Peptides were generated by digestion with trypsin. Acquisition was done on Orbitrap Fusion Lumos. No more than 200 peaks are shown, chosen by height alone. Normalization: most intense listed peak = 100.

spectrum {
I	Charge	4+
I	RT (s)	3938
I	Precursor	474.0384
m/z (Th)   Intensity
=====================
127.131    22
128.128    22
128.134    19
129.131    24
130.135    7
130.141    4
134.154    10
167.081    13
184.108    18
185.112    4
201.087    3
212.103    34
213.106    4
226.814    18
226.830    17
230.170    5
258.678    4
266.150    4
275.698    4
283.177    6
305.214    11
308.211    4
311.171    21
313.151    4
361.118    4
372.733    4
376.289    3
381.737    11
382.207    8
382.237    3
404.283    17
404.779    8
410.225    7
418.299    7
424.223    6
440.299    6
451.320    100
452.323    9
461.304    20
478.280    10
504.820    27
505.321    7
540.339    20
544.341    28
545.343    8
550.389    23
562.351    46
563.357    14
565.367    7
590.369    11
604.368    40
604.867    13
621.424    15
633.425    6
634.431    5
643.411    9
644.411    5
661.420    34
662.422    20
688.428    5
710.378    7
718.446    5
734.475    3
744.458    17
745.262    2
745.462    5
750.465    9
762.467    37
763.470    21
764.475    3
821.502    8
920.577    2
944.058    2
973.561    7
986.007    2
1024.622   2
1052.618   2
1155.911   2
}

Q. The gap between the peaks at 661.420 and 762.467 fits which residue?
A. The gap amounts to 101.047; the matching residue is threonine (T) at residue mass 101.048.

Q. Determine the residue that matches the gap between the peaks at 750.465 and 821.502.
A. The peaks are 71.037 apart, matching alanine (A) with residue mass 71.037.

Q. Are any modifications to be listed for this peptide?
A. Modified: yes (a TMTpro tag on the N-terminus and a TMTpro tag on K13).

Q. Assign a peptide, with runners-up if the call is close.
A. [TMTpro]-VGTVTPNVAEAVK[TMTpro]
Est. probability: 99%

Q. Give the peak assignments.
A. 127.131 reporter | 128.128 reporter | 128.134 reporter | 129.131 reporter | 130.135 reporter | 130.141 reporter | 134.154 reporter | 184.108 int(PN-CO) | 185.112 int(PN-CO) isotope | 201.087 int(AE) | 212.103 int(PN) | 213.106 int(PN) isotope | 275.698 y2^2 | 305.214 tag ion | 311.171 int(PNV) | 313.151 int(TPN) | 376.289 a1 | 382.207 int(PNVA) | 404.283 b1 | 451.320 y1 | 452.323 y1 isotope | 461.304 b2 | 544.341 b3-H2O | 545.343 b3-H2O isotope | 550.389 y2 | 562.351 b3 | 563.357 b3 isotope | 621.424 y3 | 633.425 a4 | 634.431 a4 isotope | 643.411 b4-H2O | 644.411 b4-H2O isotope | 661.420 b4 | 662.422 b4 isotope | 734.475 a5 | 744.458 b5-H2O | 745.462 b5-H2O isotope | 750.465 y4 | 762.467 b5 | 763.470 b5 isotope | 764.475 b5 2nd isotope | 821.502 y5 | 920.577 y6 | 973.561 b7

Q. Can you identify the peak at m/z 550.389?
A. The identity of the m/z 550.389 peak is y2: the last 2 residues (VK), charge 1+.